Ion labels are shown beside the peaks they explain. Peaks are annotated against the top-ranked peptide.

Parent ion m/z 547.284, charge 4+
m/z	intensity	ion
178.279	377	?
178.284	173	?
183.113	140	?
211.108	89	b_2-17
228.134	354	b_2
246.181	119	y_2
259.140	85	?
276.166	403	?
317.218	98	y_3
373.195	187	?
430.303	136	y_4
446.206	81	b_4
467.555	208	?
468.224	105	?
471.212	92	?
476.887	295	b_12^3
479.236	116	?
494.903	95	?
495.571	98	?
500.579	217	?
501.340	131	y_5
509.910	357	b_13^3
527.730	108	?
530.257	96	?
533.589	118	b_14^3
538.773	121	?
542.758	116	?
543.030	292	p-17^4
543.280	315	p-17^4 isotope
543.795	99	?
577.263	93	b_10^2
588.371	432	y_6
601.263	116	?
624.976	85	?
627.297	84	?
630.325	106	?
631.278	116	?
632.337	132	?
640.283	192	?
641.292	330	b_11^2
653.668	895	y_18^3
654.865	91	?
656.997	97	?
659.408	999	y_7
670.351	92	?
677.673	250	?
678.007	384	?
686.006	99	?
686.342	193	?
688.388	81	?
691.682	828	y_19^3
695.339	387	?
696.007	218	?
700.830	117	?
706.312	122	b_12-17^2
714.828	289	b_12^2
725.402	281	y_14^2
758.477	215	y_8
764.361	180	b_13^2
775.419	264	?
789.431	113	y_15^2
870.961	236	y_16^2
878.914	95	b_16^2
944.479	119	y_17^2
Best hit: LNAM(+15.99)YQAAHHQFVASALAVK - near certain, 99%
Cleavages seen: 15 of 19; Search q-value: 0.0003; Protein: Aryl-phospho-beta-D-glucosidase BglH (bglH, P40740); Location: 198-217

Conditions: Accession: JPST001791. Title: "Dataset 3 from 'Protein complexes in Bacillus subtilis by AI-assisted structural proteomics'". Sample source (organism): Bacillus subtilis subsp. subtilis str. 168. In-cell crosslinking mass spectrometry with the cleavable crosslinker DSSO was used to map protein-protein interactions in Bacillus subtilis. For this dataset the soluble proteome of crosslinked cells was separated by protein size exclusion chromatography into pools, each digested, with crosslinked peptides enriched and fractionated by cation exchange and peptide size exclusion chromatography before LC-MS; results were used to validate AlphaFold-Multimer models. Conditions of this sample: strain: 168; material: cells, soluble proteome; treatment: in-cell crosslinking with DSSO; extract: crosslinked peptides enriched by cation exchange and size exclusion chromatography. Peptides were produced with trypsin as the protease. Spectra from Orbitrap Fusion Lumos.